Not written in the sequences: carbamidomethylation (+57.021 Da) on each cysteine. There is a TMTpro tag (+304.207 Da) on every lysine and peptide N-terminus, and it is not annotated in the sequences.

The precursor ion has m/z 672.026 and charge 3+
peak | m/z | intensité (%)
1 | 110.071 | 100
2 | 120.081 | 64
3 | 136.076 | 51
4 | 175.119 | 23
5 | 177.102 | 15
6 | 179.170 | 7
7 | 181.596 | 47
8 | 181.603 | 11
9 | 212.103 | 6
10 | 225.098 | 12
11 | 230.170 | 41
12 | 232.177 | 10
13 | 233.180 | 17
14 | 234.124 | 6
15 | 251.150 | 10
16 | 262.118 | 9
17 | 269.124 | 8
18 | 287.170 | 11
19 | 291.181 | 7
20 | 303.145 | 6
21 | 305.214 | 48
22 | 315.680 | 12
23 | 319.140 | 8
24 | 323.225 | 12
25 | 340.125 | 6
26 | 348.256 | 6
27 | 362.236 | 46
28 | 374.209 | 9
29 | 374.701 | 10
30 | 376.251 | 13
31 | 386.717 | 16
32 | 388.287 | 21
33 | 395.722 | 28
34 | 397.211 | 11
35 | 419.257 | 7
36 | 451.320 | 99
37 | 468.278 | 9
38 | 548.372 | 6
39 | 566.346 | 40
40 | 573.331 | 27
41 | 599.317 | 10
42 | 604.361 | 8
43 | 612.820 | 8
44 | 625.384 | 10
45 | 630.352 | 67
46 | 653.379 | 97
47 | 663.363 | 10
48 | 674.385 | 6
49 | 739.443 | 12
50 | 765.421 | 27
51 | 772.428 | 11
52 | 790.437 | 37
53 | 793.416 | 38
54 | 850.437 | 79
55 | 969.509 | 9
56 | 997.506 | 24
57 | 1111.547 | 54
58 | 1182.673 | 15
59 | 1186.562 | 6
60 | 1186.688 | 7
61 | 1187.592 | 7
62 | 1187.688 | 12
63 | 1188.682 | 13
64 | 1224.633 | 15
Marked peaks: 451.320 is y1 +K | 566.346 is y2 +D | 653.379 is y3 +S | 790.437 is y4 +H | 395.722 is y4^2 | 362.236 is b1 +G | 573.331 is b3 +PN | 630.352 is b4 +G | 793.416 is b5 +Y | 850.437 is b6 +G | 997.506 is b7 +F | 1111.547 is b8 +N | 1224.633 is b9 +L | 772.428 is y4-H2O | 386.717 is y4-H2O^2 | 765.421 is a5 | 969.509 is a7 | 212.103 is int PN | 225.098 is int HS | 234.124 is int FN-CO | 251.150 is int LH | 262.118 is int FN | 269.124 is int PNG | 319.140 is int GFN | 340.125 is int HSD | 110.071 is imm. H | 120.081 is imm. F | 136.076 is imm. Y | 305.214 is cleaved tag
Proposed sequence: GPNGYGFNLHSDK
P(correct): 0.99
PTMs: only the fixed ones
Calculated monoisotopic mass: 2013.0565 Da
Intensity explained: 71%
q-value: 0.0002
Residues the ladder does not order: P2-N3

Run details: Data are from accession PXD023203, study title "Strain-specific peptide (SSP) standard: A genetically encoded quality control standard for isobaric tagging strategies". Organism: Mus musculus. Recorded for this sample: material: liver; mixed channels: liver from 8 mouse strains (129S1/SvImJ, A/J, C57BL/6J, CAST/EiJ, NOD/ShiLtJ, NZO/HlLtJ, PWK/PhJ, WSB/EiJ). Proteolysis was carried out with trypsin. Fragmentation was carried out by HCD, with Orbitrap Eclipse as the instrument.